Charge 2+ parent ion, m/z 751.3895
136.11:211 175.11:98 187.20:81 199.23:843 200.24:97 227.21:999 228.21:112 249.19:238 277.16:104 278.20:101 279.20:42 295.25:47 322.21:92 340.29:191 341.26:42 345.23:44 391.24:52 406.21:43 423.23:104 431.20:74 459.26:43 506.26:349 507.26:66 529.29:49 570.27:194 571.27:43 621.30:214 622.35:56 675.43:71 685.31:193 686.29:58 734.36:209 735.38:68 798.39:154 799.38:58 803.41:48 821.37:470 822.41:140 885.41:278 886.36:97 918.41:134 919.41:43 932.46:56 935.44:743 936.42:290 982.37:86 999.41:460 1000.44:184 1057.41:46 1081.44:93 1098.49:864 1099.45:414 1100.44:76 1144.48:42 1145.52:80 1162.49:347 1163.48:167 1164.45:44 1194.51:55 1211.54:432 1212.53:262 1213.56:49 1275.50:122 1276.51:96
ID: LLLYNSLDM[Oxidation]TFR
Match confidence: firm
Close rivals: none
Mods: oxidation on M9
Elemental formula: C68H108N16O20S
Theoretical neutral mass: 1500.7647 Da
Matched intensity: 45%
Protein match: UBA/THIF-type NAD/FAD binding fold (Tery_1108, Q116V2)
Location: 231-242
Precursor neutral mass: 1500.764 Da
Annotated peaks: 227.21 is b2, 199.23 is a2, 999.41 is y8, 1162.49 is y9, 885.41 is y7, 136.11 is Y immonium, 570.27 is y4, 685.31 is y5, 340.29 is b3, 1000.44 is y8 M+1, 1163.48 is y9 M+1, 798.39 is y6, 1275.50 is y10, 423.23 is y3, 175.11 is y1, 886.36 is y7 M+1, 1276.51 is y10 M+1, 322.21 is y2 or b3-18, 982.37 is y8-17, 1145.52 is y9-17, 686.29 is y5 M+1, 932.46 is b8, 406.21 is y3-17, 571.27 is y4 M+1, 1144.48 is y9-18

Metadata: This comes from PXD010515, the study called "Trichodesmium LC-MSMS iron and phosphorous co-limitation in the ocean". Material from Trichodesmium erythraeum IMS101 was analysed. The sample: strain: IMS101. Proteins were proteolysed with trypsin. The data come from Orbitrap Fusion. Fragment tolerance: 0.5 m/z.